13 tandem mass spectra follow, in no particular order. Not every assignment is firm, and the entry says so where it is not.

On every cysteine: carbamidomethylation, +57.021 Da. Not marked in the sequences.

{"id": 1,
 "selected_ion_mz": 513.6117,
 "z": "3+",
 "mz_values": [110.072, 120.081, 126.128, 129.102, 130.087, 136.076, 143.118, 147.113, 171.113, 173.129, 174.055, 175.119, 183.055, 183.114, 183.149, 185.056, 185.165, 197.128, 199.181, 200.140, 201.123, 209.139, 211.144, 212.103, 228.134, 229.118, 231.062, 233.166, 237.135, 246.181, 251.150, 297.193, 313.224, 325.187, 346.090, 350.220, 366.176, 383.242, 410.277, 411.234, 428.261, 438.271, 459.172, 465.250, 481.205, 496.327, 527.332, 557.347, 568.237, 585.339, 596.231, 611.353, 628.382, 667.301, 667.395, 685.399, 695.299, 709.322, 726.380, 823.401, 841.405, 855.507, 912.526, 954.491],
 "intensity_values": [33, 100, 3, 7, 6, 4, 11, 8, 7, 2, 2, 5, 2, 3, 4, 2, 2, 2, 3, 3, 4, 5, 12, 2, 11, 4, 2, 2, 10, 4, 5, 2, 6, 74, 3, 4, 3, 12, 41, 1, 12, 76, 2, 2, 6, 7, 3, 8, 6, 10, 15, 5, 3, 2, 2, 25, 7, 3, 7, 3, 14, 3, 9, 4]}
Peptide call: no peptide assigned

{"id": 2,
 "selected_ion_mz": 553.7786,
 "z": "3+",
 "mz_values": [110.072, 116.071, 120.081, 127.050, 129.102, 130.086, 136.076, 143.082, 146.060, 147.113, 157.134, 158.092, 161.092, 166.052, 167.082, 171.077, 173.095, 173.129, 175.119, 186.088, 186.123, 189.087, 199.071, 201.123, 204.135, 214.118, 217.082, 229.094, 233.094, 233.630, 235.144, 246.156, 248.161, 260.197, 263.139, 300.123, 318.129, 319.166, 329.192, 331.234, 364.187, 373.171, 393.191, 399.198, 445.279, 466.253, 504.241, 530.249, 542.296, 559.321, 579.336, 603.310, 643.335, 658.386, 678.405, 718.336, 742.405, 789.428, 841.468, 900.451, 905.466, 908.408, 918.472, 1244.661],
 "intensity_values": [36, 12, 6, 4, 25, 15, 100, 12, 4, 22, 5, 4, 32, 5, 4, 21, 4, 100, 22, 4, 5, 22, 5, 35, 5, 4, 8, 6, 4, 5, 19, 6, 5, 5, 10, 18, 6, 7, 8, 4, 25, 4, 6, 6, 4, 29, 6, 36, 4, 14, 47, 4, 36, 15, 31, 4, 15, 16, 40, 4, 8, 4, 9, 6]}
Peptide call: unidentified

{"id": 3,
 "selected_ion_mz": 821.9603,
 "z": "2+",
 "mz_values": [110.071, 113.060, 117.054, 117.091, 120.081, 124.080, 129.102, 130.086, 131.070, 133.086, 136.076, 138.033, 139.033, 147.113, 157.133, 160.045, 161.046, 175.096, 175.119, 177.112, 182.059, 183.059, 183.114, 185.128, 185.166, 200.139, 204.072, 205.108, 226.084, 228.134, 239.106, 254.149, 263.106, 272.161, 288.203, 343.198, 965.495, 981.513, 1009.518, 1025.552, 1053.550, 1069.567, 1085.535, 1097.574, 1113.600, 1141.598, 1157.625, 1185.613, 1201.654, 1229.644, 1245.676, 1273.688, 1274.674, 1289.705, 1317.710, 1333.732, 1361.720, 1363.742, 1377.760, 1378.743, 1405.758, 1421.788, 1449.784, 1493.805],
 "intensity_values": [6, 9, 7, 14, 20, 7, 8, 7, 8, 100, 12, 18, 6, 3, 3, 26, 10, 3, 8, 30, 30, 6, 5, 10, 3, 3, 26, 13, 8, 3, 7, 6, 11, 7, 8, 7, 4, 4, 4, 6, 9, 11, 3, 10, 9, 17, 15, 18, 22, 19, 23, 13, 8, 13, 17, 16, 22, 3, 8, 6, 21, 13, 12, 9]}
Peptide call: unknown

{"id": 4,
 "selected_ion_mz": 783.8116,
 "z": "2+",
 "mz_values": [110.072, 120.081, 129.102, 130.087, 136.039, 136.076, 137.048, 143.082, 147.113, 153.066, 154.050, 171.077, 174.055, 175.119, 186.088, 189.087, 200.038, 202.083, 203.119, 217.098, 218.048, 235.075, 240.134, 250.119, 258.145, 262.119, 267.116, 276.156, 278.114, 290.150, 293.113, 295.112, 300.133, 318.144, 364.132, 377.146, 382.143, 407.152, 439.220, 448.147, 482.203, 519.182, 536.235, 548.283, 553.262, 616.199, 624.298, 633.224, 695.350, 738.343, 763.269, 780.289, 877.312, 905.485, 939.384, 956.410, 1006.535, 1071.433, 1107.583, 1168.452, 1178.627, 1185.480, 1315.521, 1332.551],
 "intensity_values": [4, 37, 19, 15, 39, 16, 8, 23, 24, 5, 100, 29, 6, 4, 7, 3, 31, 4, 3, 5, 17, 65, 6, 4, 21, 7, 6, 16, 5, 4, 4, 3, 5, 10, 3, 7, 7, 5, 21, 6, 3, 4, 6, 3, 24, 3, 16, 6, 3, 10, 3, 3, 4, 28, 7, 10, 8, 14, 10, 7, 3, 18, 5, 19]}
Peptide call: none found

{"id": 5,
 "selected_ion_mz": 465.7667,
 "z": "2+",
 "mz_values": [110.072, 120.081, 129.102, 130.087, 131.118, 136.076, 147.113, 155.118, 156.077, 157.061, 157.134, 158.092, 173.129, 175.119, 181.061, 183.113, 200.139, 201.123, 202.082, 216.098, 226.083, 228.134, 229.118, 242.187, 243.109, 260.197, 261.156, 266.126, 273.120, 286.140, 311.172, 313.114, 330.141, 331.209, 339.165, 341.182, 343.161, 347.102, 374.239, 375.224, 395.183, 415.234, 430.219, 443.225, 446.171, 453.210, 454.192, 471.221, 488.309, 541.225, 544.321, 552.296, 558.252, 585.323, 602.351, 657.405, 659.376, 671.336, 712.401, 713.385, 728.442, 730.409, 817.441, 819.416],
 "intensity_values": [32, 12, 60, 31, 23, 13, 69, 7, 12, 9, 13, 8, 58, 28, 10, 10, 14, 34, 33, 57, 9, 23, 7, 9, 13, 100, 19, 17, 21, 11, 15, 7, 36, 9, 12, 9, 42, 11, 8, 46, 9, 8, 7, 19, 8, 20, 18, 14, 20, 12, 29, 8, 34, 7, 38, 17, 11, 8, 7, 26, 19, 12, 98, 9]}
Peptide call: ISQNIDIK (very high, 99%)
Chemical formula: C40H71N11O14
Calculated mass: 929.5182 Da
Precursor error: +0.7 ppm
Identified fragments: y1 = 147.113, y2 = 260.197, y3 = 375.224, y4 = 488.309, y5 = 602.351, y6 = 730.409, y7 = 817.441, b2 = 201.123, b4 = 443.225, b6 = 671.336, y1-H2O = 129.102, y1-NH3 = 130.087, y2-H2O = 242.187, y5-NH3 = 585.323, y6-H2O = 712.401, y6-NH3 = 713.385, b2-H2O = 183.113, b3-H2O = 311.172, a2 = 173.129, a4 = 415.234, int. NI-CO = 200.139, int. SQ = 216.098, int. NI = 228.134, int. ID = 229.118, int. QN = 243.109, int. SQN = 330.141, int. NID = 343.161, int. QNID = 471.221

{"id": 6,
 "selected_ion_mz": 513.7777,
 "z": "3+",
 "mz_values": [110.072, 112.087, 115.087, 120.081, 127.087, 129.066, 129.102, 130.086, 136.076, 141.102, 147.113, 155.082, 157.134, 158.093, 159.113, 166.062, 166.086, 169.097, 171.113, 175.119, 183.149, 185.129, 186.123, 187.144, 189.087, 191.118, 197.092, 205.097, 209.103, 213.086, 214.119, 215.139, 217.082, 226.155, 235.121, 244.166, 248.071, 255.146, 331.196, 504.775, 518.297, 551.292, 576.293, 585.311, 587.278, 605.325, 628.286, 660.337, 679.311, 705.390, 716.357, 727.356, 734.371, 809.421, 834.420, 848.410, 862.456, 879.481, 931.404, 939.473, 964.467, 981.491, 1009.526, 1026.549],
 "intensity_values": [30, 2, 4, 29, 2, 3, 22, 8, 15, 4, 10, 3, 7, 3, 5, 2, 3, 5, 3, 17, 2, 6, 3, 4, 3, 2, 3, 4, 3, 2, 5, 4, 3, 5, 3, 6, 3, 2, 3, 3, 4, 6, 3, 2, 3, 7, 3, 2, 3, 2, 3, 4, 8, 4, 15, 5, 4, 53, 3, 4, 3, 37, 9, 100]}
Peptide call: no peptide assigned

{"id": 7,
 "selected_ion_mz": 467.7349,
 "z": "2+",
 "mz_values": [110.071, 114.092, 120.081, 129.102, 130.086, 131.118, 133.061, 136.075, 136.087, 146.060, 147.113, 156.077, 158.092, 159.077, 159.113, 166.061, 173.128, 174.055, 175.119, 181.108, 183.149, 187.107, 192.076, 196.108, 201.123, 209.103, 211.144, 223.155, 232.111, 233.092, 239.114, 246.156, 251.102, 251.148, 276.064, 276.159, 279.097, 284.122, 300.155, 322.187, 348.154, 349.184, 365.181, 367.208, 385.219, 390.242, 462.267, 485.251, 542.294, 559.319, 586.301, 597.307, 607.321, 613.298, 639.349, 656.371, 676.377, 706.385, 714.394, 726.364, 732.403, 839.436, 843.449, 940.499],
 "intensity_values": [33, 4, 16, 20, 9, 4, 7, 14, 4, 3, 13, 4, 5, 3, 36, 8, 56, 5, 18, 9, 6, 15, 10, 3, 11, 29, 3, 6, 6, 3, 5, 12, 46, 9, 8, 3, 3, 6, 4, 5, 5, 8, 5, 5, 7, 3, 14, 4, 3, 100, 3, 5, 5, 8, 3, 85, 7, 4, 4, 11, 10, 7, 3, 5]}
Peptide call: unassigned

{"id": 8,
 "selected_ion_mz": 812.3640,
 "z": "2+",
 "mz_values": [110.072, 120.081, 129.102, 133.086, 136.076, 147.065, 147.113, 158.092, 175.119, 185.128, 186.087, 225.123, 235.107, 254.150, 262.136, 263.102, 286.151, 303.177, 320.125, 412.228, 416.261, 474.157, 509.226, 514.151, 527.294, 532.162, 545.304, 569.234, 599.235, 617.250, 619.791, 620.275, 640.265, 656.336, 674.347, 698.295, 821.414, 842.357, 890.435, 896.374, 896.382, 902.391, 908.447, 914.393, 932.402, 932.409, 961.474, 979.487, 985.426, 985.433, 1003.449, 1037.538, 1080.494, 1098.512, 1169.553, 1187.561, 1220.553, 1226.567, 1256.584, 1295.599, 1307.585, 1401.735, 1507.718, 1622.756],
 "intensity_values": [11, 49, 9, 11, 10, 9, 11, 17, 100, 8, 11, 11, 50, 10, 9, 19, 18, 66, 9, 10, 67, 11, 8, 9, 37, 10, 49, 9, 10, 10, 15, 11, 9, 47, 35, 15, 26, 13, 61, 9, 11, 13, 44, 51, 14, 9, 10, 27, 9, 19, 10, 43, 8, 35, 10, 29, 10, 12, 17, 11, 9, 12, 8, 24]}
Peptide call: none found

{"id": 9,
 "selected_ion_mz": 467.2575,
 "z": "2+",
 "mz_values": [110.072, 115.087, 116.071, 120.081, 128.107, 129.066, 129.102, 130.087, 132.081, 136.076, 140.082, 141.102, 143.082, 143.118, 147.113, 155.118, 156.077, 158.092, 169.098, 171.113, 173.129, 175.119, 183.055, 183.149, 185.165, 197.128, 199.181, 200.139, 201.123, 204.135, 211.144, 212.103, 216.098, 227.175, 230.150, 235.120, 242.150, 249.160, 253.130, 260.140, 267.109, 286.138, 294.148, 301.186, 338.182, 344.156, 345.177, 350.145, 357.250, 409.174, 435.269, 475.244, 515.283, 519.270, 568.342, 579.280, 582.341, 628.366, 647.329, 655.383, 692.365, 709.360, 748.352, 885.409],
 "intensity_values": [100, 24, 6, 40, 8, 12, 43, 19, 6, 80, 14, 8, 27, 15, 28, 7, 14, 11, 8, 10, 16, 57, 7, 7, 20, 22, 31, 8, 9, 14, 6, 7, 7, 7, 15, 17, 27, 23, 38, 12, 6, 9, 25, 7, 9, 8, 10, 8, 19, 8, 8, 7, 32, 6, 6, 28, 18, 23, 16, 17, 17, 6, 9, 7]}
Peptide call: AAVLGLDM(ox)K (high, 90%)
Chemical formula: C40H72N10O13S
Calculated mass: 932.5001 Da
Precursor error: +0.4 ppm
Identified fragments: y1 = 147.113, y2 = 294.148, y3 = 409.174, y5 = 579.280, y6 = 692.365, b2 = 143.082, b3 = 242.150, y1-H2O = 129.102, y1-NH3 = 130.087, y2-CH4SO = 230.150, y3-CH4SO = 345.177, y5-CH4SO = 515.283, y6-CH4SO = 628.366, a2 = 115.087

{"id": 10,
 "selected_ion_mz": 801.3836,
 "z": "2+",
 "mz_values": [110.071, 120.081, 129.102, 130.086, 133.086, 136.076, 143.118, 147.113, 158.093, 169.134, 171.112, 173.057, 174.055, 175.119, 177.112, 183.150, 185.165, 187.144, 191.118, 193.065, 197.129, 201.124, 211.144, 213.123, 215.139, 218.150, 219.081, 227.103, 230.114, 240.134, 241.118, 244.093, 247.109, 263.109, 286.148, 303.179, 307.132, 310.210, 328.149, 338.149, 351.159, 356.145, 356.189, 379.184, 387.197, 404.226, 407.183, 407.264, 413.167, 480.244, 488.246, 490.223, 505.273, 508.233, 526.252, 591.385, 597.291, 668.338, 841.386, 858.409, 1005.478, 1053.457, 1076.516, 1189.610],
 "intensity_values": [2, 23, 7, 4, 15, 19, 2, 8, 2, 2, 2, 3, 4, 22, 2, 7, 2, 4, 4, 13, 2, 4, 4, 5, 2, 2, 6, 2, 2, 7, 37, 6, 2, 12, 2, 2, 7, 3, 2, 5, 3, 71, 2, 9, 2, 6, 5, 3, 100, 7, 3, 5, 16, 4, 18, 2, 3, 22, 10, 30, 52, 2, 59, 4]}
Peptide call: none found

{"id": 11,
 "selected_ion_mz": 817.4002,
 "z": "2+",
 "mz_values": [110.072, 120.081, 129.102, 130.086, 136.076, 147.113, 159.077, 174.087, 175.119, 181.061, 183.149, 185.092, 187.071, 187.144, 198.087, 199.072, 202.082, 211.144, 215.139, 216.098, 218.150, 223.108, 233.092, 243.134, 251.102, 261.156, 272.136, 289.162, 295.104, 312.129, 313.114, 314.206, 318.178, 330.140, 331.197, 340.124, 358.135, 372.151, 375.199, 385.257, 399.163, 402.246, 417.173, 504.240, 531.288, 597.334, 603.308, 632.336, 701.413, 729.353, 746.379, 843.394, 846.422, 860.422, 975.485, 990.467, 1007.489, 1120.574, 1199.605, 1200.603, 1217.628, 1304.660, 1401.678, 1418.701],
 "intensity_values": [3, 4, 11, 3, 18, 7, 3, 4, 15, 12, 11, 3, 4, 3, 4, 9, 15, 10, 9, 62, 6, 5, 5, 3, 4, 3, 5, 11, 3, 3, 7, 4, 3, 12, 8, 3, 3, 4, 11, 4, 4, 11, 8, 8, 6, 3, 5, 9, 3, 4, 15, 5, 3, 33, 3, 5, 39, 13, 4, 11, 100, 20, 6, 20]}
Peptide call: unassigned

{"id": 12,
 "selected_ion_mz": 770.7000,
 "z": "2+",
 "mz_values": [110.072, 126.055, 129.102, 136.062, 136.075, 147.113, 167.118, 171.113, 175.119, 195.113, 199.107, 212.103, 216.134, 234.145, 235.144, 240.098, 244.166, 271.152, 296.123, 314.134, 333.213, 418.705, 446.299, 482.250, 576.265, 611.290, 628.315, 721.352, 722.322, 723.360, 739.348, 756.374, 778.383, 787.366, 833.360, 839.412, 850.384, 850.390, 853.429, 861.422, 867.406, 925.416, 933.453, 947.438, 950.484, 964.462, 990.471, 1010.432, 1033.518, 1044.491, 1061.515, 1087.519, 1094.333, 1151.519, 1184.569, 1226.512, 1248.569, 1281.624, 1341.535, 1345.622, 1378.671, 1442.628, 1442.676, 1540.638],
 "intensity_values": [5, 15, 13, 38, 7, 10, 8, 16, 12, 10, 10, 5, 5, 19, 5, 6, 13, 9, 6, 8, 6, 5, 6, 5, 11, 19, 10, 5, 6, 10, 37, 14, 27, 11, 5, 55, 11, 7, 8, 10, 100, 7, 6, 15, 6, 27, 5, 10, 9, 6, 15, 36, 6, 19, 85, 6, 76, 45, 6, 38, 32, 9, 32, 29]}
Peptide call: unidentified

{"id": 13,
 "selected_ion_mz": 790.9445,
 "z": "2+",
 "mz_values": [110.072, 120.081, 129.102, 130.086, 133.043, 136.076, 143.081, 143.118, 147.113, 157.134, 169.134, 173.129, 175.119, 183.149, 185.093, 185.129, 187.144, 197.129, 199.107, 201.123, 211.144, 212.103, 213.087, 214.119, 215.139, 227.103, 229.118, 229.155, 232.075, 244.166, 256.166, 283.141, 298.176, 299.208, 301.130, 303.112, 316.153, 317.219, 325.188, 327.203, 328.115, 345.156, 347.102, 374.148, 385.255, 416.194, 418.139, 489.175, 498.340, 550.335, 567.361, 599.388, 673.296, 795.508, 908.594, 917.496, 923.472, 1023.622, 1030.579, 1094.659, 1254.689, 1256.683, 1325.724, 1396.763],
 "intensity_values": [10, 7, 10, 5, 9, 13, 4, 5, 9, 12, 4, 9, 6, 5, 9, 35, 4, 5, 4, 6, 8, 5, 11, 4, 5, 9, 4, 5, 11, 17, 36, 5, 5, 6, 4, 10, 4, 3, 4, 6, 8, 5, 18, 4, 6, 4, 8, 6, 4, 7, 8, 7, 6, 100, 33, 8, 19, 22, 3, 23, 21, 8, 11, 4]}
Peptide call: not identified

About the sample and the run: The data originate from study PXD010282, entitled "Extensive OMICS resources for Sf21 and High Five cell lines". The study's record names Spodoptera frugiperda and Trichoplusia ni. The proteins underwent trypsin digestion. The peak lists were processed by MaxQuant, which moves fragments of known charge to their 1+ m/z.